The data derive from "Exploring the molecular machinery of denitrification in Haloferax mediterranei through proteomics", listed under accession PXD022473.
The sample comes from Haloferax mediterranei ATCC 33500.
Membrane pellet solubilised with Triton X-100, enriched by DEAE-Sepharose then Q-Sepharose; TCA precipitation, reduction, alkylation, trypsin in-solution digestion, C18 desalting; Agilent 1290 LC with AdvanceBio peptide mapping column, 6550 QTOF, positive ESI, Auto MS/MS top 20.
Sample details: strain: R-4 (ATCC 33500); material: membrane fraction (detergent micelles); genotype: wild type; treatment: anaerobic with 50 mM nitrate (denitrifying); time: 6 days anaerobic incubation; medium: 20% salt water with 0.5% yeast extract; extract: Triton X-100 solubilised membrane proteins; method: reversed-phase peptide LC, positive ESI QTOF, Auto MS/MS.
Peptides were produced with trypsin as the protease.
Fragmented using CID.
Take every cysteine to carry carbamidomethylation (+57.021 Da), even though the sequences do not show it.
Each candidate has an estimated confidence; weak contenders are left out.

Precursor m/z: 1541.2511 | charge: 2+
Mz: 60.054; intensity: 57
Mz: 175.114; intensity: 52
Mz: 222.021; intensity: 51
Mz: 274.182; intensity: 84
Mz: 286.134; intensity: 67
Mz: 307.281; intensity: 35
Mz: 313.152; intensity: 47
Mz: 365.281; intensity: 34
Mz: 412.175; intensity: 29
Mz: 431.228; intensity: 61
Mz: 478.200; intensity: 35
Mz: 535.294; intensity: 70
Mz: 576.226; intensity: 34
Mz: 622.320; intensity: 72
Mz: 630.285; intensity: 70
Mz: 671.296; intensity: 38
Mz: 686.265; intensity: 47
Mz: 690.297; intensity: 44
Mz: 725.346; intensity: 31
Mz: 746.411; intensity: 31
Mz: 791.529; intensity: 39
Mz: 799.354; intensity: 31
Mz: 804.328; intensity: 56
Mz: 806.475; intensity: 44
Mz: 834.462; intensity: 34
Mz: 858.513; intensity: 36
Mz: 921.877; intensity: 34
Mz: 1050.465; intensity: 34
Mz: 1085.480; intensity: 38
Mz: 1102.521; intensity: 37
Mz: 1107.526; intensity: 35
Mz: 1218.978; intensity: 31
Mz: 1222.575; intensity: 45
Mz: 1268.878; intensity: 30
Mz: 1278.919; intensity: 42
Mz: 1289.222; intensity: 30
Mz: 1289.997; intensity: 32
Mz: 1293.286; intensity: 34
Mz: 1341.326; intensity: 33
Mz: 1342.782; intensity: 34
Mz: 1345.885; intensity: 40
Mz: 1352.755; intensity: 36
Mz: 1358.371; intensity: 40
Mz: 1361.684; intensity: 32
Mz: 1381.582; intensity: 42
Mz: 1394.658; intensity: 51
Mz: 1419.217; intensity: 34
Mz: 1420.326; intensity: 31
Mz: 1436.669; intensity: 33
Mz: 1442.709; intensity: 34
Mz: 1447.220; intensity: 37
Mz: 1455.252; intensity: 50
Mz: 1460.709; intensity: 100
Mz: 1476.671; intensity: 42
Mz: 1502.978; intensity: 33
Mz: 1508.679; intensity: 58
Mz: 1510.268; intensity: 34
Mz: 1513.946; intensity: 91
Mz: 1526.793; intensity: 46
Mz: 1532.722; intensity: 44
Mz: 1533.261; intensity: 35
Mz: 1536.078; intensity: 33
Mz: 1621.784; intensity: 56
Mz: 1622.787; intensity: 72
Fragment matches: {"y2 +VR": 274.18, "y4 +NF": 535.29, "y5 +S": 622.32, "y10": 1107.53, "y11 +D": 1222.58, "y13 +TA": 1394.66, "y14 +N": 1508.68, "y15 +L": 1621.78, "y29²⁺": 1447.22, "b7": 576.23, "b15": 1361.68, "b16 +V": 1460.71, "b8-H2O": 671.30, "b12-H2O": 1102.52, "b16-H2O": 1442.71, "prec-NH3²⁺": 1532.72, "y15+i": 1622.79}
Suggested sequence: TSGDAGSIFNVAGALVLNTADDADLASNFVR (prob. 90%)
Calculated mass: 3080.5051 Da; Mass error: -5.7 ppm; Organism: Haloferax mediterranei; Measured neutral mass: 3080.488 Da; Specificity: one end was not made by the enzyme; Residues whose order the peaks leave open: T1-S2, G3-S7, I8-L15, T19-A20, D22-A26, N28-F29, V30-R31